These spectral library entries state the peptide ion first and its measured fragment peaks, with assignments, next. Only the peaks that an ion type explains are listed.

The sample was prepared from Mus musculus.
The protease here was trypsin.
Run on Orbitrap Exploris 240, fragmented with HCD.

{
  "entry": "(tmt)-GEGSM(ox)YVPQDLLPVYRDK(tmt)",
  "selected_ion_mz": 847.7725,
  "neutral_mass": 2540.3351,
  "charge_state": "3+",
  "Mz": [136.074,226.115,230.166,341.140,376.269,388.233,416.229,454.223,473.247,495.279,503.790,532.284,542.268,560.277,616.872,643.315,707.312,786.937,793.428,806.374,826.441,826.773,842.380,870.372,905.442,969.437,989.545,1006.571,1119.653,1232.736,1245.572,1246.579,1347.764,1572.874],
  "intensity": [28,14,40,35,30,15,15,10,7,6,33,12,6,28,52,32,27,42,9,55,56,100,6,19,62,21,36,68,11,21,11,14,11,46],
  "annotation": ["immonium Y","internal PQ","whole tag","internal PQD","y1","a2","b2","internal PQDL","b3","y6-NH3^2+","y6^2+","a4","b4-H2O","b4","y8^2+","b5-CH4SO","b5","y11^2+","y4-NH3","b6-CH4SO","p-CH4SO^3+","p-CH4SO^3+ isotope","a6","b6","b7-CH4SO","b7","y6-NH3","y6","y7","y8","b10-CH4SO","b10-CH4SO isotope","y9","y11"]
}
How sure: 99%

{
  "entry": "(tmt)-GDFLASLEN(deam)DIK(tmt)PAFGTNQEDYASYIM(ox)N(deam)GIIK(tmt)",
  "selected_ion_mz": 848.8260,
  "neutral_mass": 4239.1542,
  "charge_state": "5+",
  "Mz": [120.079,136.074,169.094,223.104,230.166,243.105,251.099,261.122,279.093,320.085,376.269,402.212,461.261,471.341,489.352,526.346,549.278,586.367,602.434,634.366,659.454,662.360,701.391,733.395,774.478,792.431,802.416,820.425,857.514,872.963,881.969,905.513,915.499,921.511,933.509,966.013,970.595,1034.593,1039.546,1062.547,1068.055,1118.579,1175.603,1177.572,1197.658,1220.692,1284.691,1292.599],
  "intensity": [12,67,6,6,34,7,9,7,6,7,85,24,7,10,100,5,51,13,23,8,54,59,27,53,69,7,50,50,34,14,67,5,8,34,15,16,9,8,15,15,9,9,6,14,5,6,6,17],
  "annotation": ["immonium F","immonium Y","internal PA","internal SY-CO","whole tag","internal NQ","internal SY","internal IM(ox)","internal DY","internal M(ox)N(deam)G","y1","b2","y6^2+","y2-H2O","y2","internal K(tmt)PA","b3","internal DIK(tmt)","y3","a4","y4","b4","internal N(deam)DIK(tmt)","b5","y5","a6","b6-H2O","b6","y6-CH4SO","b12-H2O^2+","b12^2+","a7","b7-H2O","y6","b7","b14^2+","y7-CH4SO","y7","b15^2+","b8","b16^2+","b17^2+","b18^2+","b9","y8","y9-CH4SO","y9","b10"]
}
How sure: 99%

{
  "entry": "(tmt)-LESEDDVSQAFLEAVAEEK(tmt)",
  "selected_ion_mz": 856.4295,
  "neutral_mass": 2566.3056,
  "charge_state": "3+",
  "Mz": [120.079,187.104,216.094,230.166,231.057,376.269,472.287,505.310,634.349,688.362,705.386,803.385,804.452,875.485,918.409,1004.522,1017.472,1086.498,1104.503,1232.566,1303.596],
  "intensity": [33,6,15,27,8,34,7,28,41,15,64,13,27,16,100,12,47,16,18,13,19],
  "annotation": ["immonium F","internal VS","internal SQ","whole tag","internal DD","y1","b2","y2","y3","b4","y4","b5","y5","y6","b6","y7","b7","b8-H2O","y18-NH3^2+","b9","b10"]
}
How sure: 99%

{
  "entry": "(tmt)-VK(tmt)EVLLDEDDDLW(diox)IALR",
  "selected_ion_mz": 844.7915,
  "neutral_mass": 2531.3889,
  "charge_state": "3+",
  "Mz": [175.116,230.167,271.171,359.235,408.267,457.800,472.316,514.341,570.883,628.395,690.382,692.916,803.463,807.942,865.451,918.492,921.992,1033.512,1148.540,1277.578,1392.609,1505.676,1618.778],
  "intensity": [44,43,13,13,100,73,64,35,17,53,12,22,63,19,80,24,15,16,11,24,24,12,19],
  "annotation": ["y1","whole tag","y2-NH3","y3","b3^2+","b4^2+","y4","b5^2+","b6^2+","b7^2+","y5","b8^2+","y6","b10^2+","b11^2+","y7","b12^2+","y8","y9","y10","y11","y12","y13"]
}
How sure: 90%

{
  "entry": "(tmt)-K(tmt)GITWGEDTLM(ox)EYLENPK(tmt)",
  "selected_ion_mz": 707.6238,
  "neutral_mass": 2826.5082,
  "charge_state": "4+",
  "Mz": [136.074,230.166,237.164,259.071,277.081,293.108,376.270,429.787,473.321,522.826,523.329,551.336,587.362,615.856,616.357,673.368,673.870,698.392,714.886,716.401,723.891,757.523,771.427,771.931,780.432,780.934,829.484,853.947,854.450,918.472,1345.729],
  "intensity": [53,21,6,5,13,4,32,3,100,7,8,11,25,13,16,63,72,8,34,29,85,4,11,12,39,43,11,13,18,7,4],
  "annotation": ["immonium Y","whole tag","y2^2+","internal M(ox)E-H2O","internal M(ox)E","internal EY","y1","b4^2+","y2","b5^2+","b5^2+ isotope","b6^2+","y3","b7^2+","b7^2+ isotope","b8^2+","b8^2+ isotope","y4-H2O","b9-H2O^2+","y4","b9^2+","b3","b10-H2O^2+","b10-H2O^2+ isotope","b10^2+","b10^2+ isotope","y5","b11^2+","b11^2+ isotope","b12^2+","b8"]
}
How sure: 99%